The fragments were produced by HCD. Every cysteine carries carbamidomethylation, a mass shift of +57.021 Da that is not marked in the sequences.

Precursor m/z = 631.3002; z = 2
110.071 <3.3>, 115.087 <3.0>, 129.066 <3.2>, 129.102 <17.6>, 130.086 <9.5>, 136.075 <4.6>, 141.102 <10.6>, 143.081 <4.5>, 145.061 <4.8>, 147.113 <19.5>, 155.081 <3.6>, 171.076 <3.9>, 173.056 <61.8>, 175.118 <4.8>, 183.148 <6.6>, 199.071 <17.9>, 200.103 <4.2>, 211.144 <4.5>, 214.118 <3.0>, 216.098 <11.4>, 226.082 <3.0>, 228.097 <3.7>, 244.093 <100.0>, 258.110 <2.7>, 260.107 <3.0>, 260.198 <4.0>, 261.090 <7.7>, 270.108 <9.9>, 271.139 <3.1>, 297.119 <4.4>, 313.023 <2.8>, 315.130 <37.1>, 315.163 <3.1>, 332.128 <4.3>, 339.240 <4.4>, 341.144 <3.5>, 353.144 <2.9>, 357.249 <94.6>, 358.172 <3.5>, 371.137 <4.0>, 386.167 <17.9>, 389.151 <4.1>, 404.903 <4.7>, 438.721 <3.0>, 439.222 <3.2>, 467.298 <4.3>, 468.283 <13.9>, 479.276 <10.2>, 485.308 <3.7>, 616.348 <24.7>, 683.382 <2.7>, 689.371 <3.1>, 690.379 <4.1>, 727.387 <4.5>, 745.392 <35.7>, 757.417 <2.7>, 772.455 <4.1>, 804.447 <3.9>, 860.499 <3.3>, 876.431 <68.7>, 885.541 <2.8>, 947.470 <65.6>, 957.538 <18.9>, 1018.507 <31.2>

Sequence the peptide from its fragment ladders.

A precursor at m/z 631.3002 with charge 2+ means a neutral mass of 1260.586 Da.

Starting from water plus a proton (19.018), the y series reads from the C-terminus:
y1 147.113: +128.095 = K
y2 260.198: +113.085 = L/I
y3 357.249: +97.051 = P
y4 485.308: +128.059 = Q
y5 616.348: +131.040 = M
y6 745.392: +129.044 = E
y7 876.431: +131.039 = M
y8 947.470: +71.039 = A
y9 1018.507: +71.037 = A
The whole peptide (MH+) lies 243.09 above the last y ion, matching a gap that could be D + Q, or E + N, or G + W

The b series is read from the N-terminus and starts from a proton (1.007):
b2 173.056: +172.049 = a gap that could be D + G
b3 244.093: +71.037 = A
b4 315.130: +71.037 = A
b5 386.167: +71.037 = A

Result: [172.049 Da]AAAMEMQPLK, incomplete where a mass is shown. Mass does not tell L from I, so L stands for either.

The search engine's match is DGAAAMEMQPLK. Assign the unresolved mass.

DG weighs 172.048, for the gap of 172.049.
Total: 1260.584 Da calculated, 1260.586 Da from the precursor.

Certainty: 99%
Fragment matches: 115.09: int AA-CO; 129.07: int GA; 129.10: y_1-H2O; 130.09: y_1-NH3; 143.08: int AA; 145.06: a_2; 147.11: y_1; 173.06: b_2; 183.15: int PL-CO; 200.10: int GAA; 211.14: int PL; 214.12: int AAA; 216.10: a_3; 226.08: b_3-H2O; 244.09: b_3; 260.11: int MQ; 260.20: y_2; 261.09: int ME; 271.14: int GAAA; 297.12: b_4-H2O; 315.13: b_4; 332.13: int AME; 339.24: y_3-H2O; 357.25: y_3; 358.17: a_5; 371.14: int EMQ-H2O; 386.17: b_5; 389.15: int EMQ; 438.72: y_7++; 439.22: y_7++ isotope; 467.30: y_4-H2O; 468.28: y_4-NH3; 485.31: y_4; 616.35: y_5; 727.39: y_6-H2O; 745.39: y_6; 876.43: y_7; 947.47: y_8; 1018.51: y_9